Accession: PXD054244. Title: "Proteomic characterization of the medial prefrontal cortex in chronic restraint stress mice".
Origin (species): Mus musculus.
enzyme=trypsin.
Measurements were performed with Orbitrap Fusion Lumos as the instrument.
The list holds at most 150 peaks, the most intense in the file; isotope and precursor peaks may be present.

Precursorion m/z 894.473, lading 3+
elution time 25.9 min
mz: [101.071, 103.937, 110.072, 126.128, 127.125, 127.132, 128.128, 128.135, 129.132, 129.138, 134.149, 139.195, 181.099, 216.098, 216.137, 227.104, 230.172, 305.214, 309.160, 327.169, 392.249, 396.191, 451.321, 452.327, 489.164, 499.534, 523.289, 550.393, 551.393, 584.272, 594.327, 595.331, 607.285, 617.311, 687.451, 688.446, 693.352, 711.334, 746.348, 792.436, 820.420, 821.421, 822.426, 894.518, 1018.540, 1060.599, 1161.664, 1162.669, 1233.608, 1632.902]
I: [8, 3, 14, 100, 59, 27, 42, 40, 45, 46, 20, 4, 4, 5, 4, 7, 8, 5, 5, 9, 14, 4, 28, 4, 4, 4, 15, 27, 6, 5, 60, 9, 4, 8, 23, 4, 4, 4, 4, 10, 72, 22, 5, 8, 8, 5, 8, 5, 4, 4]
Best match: (+304.21)-SMAPEPTQSSTVTSSAQHVK(+304.21)
Confidence: confident
Mods: a TMTpro tag on the N-terminus and a TMTpro tag on K20 | Elemental formula: C101[13C]14H191N27[15N]4O39S | Share of listed intensity explained: 89% | Bonds covered: 11 of 19 | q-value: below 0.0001 | Protein: Bridge-like lipid transfer protein family member 3B (Bltp3b, A2RSJ4) | Position in protein: 273-292 | Species: Mus musculus | Measured neutral mass: 2680.397 Da
Assignments: 101.071 [Imm-Q] | 110.072 [Imm-H] | 126.128 [reporter ion] | 127.125 [reporter ion] | 127.132 [reporter ion] | 128.128 [reporter ion] | 128.135 [reporter ion] | 129.132 [reporter ion] | 129.138 [reporter ion] | 134.149 [reporter ion] | 216.098 [internal QS] | 227.104 [internal PE] | 305.214 [intact tag] | 309.160 [internal PTQ-H2O] | 327.169 [internal PTQ] | 392.249 [b1+] | 451.321 [y1+] | 452.327 [y1+ M+1] | 523.289 [b2+] | 550.393 [y2+] | 551.393 [y2+ M+1] | 594.327 [b3+] | 595.331 [b3+ M+1] | 687.451 [y3+] | 820.420 [b5+] | 821.421 [b5+ M+1] | 822.426 [b5+ M+2] | 1018.540 [b7+] | 1060.599 [y7+] | 1161.664 [y8+] | 1162.669 [y8+ M+1] | 1233.608 [b9+]